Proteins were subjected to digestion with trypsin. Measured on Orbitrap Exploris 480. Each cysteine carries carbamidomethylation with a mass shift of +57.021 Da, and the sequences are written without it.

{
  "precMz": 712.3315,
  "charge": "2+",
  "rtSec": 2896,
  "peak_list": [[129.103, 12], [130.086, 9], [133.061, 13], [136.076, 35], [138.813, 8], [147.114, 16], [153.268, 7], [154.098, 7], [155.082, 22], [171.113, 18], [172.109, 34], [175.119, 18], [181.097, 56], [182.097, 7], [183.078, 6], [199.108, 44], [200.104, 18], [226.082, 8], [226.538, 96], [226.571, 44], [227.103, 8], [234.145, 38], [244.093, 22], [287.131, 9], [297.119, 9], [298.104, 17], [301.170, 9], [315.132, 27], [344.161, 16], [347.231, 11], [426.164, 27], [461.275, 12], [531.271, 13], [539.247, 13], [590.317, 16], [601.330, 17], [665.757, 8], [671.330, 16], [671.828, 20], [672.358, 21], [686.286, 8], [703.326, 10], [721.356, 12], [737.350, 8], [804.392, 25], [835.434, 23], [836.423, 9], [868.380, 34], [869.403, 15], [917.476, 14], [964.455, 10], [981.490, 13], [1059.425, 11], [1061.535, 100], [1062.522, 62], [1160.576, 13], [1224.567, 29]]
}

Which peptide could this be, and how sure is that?
QADQLM(+15.99)MENISK (very likely, 95%)

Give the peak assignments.
147.114 [y1 +K], 234.145 [y2 +S], 347.231 [y3 +I], 461.275 [y4 +N], 590.317 [y5 +E], 721.356 [y6 +M], 981.490 [y8 +LM(+15.99)], 1224.567 [y10 +DQ], 200.104 [b2 +QA], 315.132 [b3 +D], 129.103 [y1-H2O], 130.086 [y1-NH3], 804.392 [y7-CH4SO], 917.476 [y8-CH4SO], 964.455 [y8-NH3], 1160.576 [y10-CH4SO], 183.078 [b2-NH3], 297.119 [b3-H2O], 298.104 [b3-NH3], 426.164 [b4-NH3], 539.247 [b5-NH3], 686.286 [b6-NH3], 1059.425 [b9-H2O], 172.109 [a2], 703.326 [p-H2O++]

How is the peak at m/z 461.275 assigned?
m/z 461.275 = y4; the last 4 residues (NISK), charge 1+.

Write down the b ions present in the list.
b2 and b3.